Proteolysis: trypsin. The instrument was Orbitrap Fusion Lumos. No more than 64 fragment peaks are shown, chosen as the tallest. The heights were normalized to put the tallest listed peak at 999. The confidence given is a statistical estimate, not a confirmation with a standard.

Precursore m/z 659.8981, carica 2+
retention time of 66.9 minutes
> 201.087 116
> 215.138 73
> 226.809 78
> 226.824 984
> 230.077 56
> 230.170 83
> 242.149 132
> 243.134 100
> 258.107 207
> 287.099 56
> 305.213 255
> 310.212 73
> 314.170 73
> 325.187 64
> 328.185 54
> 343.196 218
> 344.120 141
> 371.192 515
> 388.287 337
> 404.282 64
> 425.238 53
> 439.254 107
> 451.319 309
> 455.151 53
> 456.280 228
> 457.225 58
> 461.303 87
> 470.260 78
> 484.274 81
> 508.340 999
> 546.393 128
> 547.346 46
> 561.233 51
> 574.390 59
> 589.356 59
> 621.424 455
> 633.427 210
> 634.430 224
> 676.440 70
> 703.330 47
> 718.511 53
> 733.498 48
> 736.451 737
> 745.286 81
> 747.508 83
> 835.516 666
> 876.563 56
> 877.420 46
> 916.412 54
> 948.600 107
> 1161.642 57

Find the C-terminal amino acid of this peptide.
Lysine, K.

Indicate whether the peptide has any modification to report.
Yes, this peptide has a TMTpro tag on K10.

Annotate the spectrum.
451.32 -> y1 | 508.34 -> y2 | 621.42 -> y3 | 736.45 -> y4 | 835.52 -> y5 | 948.60 -> y6 | 242.15 -> b3 | 371.19 -> b4 | 484.27 -> b5 | 343.20 -> a4 | 456.28 -> a5 | 201.09 -> int(AE) | 215.14 -> int(EI-28) | 243.13 -> int(EI) | 258.11 -> int(GAE) | 314.17 -> int(AEI) | 328.19 -> int(IVD) | 457.23 -> int(EIVD) | 305.21 -> tag ion

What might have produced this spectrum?
1) LGAEIVDLGK(+304.21) (99%)